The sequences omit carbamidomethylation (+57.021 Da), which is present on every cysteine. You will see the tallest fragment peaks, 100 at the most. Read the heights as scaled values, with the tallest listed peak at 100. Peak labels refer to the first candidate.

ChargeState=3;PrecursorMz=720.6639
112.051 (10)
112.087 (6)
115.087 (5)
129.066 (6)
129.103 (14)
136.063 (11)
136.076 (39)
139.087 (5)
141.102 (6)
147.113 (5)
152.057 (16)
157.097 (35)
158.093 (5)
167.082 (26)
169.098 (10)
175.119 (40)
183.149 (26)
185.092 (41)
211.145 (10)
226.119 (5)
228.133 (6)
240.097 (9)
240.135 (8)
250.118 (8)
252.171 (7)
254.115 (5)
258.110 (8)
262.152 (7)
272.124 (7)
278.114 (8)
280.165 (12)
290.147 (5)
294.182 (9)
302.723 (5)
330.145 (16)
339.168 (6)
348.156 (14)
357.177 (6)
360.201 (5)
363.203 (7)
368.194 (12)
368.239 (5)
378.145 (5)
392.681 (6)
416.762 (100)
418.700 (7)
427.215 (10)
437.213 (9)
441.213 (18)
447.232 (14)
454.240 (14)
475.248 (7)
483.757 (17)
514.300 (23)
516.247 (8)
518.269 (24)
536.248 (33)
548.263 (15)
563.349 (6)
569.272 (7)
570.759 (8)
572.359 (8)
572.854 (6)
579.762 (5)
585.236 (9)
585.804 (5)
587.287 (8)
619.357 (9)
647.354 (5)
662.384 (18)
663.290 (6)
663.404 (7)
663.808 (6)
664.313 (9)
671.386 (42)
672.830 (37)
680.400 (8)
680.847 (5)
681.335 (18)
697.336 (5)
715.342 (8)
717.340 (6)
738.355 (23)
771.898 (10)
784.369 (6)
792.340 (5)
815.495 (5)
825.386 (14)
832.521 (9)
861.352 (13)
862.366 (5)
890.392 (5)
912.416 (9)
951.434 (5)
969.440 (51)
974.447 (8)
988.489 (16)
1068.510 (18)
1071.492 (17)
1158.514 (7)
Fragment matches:
112.087  imm R-NH3
136.076  imm Y
157.097  a2
158.093  y1-NH3
167.082  b2-H2O
175.119  y1
185.092  b2
240.135  PAA internal
262.152  y2
330.145  b3-H2O
348.156  b3
368.194  PAAQ internal
378.145  S[Phospho]PI internal
447.232  y4
516.247  b5
518.269  y5
569.272  b6-H2O
587.287  b6
681.335  y6
697.336  b7-H2O
715.342  b7
738.355  y7
784.369  b8-H3PO4
825.386  y8
912.416  y9
951.434  y10-H2O
969.440  y10
1068.510  y11
Best hit: PSYPAAQS[Phospho]PIVGSSGYAANSR
Conf.: 99%
Elemental formula: C90H139N26O34P
Calculated mass: 2158.9685 Da
Error: +0.7 ppm
Cleavages seen: 15 of 20

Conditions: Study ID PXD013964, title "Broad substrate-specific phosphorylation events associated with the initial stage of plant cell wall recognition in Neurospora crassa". Species sampled: Neurospora crassa. Spectra from Q Exactive.